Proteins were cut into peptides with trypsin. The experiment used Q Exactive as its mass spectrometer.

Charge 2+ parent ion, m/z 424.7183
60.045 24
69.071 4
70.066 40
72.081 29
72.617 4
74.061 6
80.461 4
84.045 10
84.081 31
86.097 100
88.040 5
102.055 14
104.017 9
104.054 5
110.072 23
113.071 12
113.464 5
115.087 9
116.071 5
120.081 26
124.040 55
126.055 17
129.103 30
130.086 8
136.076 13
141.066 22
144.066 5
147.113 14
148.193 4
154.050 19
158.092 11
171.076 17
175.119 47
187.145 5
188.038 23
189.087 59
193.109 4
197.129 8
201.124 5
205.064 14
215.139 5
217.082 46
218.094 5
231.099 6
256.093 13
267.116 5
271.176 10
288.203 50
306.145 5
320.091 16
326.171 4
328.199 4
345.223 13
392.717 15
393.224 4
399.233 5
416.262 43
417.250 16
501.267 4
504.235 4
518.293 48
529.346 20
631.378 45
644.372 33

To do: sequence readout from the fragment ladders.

Neutral precursor mass: 847.422 Da, from m/z 424.7183 at charge 2+.

y-ion series, C-terminus onward, starting at 19.018 (water plus a proton):
y1 175.119: +156.101 = R
y2 288.203: +113.084 = L/I
y3 345.223: +57.020 = G
y4 416.262: +71.039 = A
y5 529.346: +113.084 = L/I
y6 644.372: +115.026 = D
From the end of the y ladder to the whole peptide (MH+): 204.06 = possibly G + M(+15.99) (order not shown)

b ladder from the N-terminus, baseline proton = 1.007:
b2 205.064: +204.057 = possibly G + M(+15.99) (order not shown)
b3 320.091: +115.027 = D

That gives <gap 204.057>DLAGLR; these steps do not settle the rest. Read L as L or I.

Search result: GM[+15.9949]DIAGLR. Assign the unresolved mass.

- GM[+15.9949]: calculated 204.057, observed 204.057
Total: 847.422 Da calculated, 847.422 Da from the precursor.

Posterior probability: 0.99
Fragment matches:
- 86.10: Imm-L/I
- 88.04: Imm-D
- 104.05: Imm-M
- 141.07: b2-CH4SO+
- 158.09: y1-NH3+
- 175.12: y1+
- 205.06: b2+
- 256.09: b3-CH4SO+
- 271.18: y2-NH3+
- 288.20: y2+
- 320.09: b3+
- 328.20: y3-NH3+
- 345.22: y3+
- 392.72: precursor-CH4SO++
- 399.23: y4-NH3+
- 416.26: y4+
- 529.35: y5+
- 644.37: y6+